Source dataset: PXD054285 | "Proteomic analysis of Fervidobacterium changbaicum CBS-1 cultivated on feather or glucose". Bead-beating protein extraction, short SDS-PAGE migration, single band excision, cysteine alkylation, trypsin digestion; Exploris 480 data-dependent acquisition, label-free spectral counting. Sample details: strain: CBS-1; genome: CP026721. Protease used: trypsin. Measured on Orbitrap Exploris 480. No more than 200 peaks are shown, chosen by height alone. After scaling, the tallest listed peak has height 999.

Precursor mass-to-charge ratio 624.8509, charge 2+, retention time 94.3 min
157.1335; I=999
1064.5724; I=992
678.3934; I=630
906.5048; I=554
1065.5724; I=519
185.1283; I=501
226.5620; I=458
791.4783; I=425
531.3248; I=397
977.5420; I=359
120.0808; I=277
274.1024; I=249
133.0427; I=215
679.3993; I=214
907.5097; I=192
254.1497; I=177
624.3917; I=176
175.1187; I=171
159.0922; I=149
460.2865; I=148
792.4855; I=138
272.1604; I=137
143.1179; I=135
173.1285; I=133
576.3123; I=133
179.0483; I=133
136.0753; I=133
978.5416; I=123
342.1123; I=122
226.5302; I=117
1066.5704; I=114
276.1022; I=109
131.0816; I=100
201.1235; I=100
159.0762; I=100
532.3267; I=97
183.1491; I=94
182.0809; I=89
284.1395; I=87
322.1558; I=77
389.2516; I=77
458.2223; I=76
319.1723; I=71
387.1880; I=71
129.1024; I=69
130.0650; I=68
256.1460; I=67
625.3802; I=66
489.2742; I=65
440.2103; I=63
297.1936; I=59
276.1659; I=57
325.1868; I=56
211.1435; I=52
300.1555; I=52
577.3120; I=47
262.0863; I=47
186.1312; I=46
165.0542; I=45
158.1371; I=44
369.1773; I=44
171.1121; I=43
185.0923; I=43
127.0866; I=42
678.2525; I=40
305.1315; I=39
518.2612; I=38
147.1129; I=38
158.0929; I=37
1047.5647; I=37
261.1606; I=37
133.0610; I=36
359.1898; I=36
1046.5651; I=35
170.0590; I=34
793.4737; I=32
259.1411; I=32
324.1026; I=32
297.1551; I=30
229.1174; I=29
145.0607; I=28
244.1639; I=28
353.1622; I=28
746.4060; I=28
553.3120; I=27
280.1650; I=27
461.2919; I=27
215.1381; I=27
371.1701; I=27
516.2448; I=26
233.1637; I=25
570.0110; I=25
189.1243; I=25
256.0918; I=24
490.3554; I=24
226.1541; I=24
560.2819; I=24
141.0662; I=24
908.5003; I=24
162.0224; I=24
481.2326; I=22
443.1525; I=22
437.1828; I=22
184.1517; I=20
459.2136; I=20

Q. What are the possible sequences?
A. ALSADLFAALTR (confident)

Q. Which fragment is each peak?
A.
157.1335 → a2
1064.5724 → y10
678.3934 → y6
906.5048 → y8
1065.5724 → y10 M+1
185.1283 → b2
791.4783 → y7
531.3248 → y5
977.5420 → y9
120.0808 → immonium F
274.1024 → int. SAD
679.3993 → y6 M+1
907.5097 → y8 M+1
254.1497 → b3-H2O
175.1187 → y1
460.2865 → y4
792.4855 → y7 M+1
272.1604 → b3
173.1285 → int. LS-CO
978.5416 → y9 M+1
1066.5704 → y10 M+2
131.0816 → int. SA-CO
201.1235 → int. LS
159.0762 → int. SA
532.3267 → y5 M+1
389.2516 → y3
458.2223 → b5
387.1880 → int. LSAD
489.2742 → y9²⁺
440.2103 → b5-H2O
276.1659 → y2
325.1868 → b4-H2O
300.1555 → int. ADL
186.1312 → b2 M+1
158.1371 → a2 M+1
158.0929 → y1-NH3
1047.5647 → y10-H2O M+1
261.1606 → int. LF
1046.5651 → y10-H2O
259.1411 → y2-NH3
229.1174 → int. DL
244.1639 → a3
461.2919 → y4 M+1
215.1381 → int. LT
233.1637 → int. LF-CO
256.0918 → int. SAD-H2O
141.0662 → int. SA-H2O